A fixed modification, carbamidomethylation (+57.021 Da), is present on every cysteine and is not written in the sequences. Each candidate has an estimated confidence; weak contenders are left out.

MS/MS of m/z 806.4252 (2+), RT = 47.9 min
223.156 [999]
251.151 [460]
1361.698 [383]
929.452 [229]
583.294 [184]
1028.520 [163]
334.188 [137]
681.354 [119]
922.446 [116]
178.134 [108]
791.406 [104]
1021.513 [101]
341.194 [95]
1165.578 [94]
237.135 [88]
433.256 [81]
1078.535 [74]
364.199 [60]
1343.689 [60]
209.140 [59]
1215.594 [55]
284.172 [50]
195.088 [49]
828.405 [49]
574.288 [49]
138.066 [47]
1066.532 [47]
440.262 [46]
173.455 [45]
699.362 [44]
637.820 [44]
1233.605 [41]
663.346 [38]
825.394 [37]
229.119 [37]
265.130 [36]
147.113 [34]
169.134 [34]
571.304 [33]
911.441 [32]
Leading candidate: HIPVHVTEQMVGHK (0.99)
Modifications: none | Chemical formula: C71H114N22O19S | Precursor error: +0.4 ppm | Share of listed intensity explained: 78% | Backbone bonds with an ion: 11 of 13 | Protein match: Small ribosomal subunit protein uS19 (rpsS, Q8RIF9) | Protein positions: 58-71 | Protein's organism: Fusobacterium nucleatum | Neutral mass: 1610.836 Da | Residues whose order the peaks leave open: H1-I2, P3-V4
Explained peaks: 223.16 [a2], 251.15 [b2], 1361.70 [y12], 929.45 [y8], 583.29 [y10 2+], 1028.52 [y9], 334.19 [int(PVH)], 681.35 [y12 2+], 341.19 [y3], 1165.58 [y10], 237.14 [int(VH)], 433.26 [int(PVHV)], 1343.69 [y12-H2O], 209.14 [int(VH-CO)], 284.17 [y2], 195.09 [int(GH)], 828.41 [y7], 574.29 [y10-H2O 2+], 440.26 [y4], 699.36 [y6], 663.35 [int(PVHVTE)], 147.11 [y1], 571.30 [y5], 911.44 [y8-H2O]

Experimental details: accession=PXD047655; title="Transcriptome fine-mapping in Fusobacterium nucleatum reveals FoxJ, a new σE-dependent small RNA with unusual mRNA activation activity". Organism(s): Fusobacterium nucleatum subsp. nucleatum ATCC 23726. The sample: strain: ATCC 23726; material: cells; genome: NZ_CP028109.1. Proteins were digested with trypsin. Instrument used: Orbitrap Fusion. Fragmentation used: HCD.